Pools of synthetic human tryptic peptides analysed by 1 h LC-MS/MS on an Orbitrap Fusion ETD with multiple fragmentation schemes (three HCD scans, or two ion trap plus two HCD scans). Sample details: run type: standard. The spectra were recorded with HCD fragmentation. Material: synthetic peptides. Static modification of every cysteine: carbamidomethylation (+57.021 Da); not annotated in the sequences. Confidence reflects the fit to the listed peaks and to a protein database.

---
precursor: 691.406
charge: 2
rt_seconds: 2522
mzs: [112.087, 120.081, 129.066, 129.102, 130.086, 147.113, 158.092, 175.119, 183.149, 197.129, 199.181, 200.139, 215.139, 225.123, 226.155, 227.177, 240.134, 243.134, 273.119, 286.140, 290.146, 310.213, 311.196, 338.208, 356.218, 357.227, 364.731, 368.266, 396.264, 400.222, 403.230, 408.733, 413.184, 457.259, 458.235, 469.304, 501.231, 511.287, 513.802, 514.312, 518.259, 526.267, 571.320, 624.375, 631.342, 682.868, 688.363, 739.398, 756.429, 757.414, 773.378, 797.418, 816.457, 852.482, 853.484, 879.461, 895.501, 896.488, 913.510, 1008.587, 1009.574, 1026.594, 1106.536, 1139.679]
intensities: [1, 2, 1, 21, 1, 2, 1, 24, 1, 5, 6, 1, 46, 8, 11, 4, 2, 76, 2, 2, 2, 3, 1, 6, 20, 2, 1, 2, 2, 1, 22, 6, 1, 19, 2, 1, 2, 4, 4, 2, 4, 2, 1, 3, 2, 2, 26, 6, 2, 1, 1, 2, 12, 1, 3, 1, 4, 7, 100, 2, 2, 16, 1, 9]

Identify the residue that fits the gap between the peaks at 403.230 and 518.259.
The residue matching the gap of 115.029 is aspartate (D), residue mass 115.027.

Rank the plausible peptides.
EIILPKGLDLDR
Confidence: confident, 99%

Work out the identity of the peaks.
- 913.510: y8
- 243.134: b2
- 215.139: a2
- 688.363: y6
- 175.119: y1
- 403.230: y3
- 356.218: b3
- 457.259: y8^2
- 1026.594: y9
- 816.457: y7
- 226.155: internal PK
- 1139.679: y10
- 225.123: b2-H2O
- 896.488: y8-NH3
- 338.208: b3-H2O
- 408.733: y7^2
- 199.181: internal II-CO
- 511.287: internal PKGLD
- 895.501: y8-H2O
- 227.177: internal II
- 513.802: y9^2
- 518.259: y4
- 624.375: internal PKGLDL
- 631.342: y5
- 1009.574: y9-NH3
- 286.140: internal GLD
- 501.231: y4-NH3
- 1008.587: y9-H2O
- 290.146: y2
- 273.119: y2-NH3
- 400.222: y7-NH3^2
- 112.087: R-NH3 immonium
- 158.092: y1-NH3
- 469.304: b4